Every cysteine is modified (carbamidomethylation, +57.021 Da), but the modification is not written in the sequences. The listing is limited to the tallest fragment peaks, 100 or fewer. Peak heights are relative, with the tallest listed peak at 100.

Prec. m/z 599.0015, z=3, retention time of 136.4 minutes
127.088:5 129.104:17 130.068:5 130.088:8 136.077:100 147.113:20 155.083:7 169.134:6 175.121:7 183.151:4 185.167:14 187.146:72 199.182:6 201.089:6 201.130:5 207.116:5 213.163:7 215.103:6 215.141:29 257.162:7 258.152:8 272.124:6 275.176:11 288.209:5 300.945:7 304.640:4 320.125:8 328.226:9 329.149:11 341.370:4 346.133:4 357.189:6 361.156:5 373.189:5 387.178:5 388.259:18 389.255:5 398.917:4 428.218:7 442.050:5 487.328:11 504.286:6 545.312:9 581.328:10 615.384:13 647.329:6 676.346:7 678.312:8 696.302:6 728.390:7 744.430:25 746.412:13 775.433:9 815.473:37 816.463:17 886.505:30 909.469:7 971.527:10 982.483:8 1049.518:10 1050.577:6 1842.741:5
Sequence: TLLVDGFYAAEQVLQK, firm, 99%
Elemental formula: C83H131N19O25; Share of listed intensity explained: 70%; Protein's organism: Homo sapiens; Observed mass: 1793.983 Da
Assignments: 147.11 y1 +K | 275.18 y2 +Q | 388.26 y3 +L | 487.33 y4 +V | 615.38 y5 +Q | 744.43 y6 +E | 815.47 y7 +A | 886.51 y8 +A | 215.14 b2 +TL | 328.23 b3 +L | 746.41 b7 | 909.47 b8 +Y | 129.10 y1-H2O | 130.09 y1-NH3 | 257.16 y2-H2O | 676.35 y12-NH3(2+) | 581.33 b6-H2O | 728.39 b7-H2O | 187.15 a2 | 185.17 int(LV-CO) | 201.09 int(AE) | 213.16 int(LV) | 215.10 int(VD) | 272.12 int(VDG) | 320.13 int(DGF) | 329.15 int(AEQ) | 428.22 int(AEQV) | 136.08 immonium Y

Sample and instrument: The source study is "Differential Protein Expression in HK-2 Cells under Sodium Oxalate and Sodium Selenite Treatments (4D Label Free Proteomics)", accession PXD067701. Source species: Homo sapiens. The sample: strain: HK-2; material: cells. Protein digestion was performed with trypsin. These are HCD spectra acquired on Q Exactive.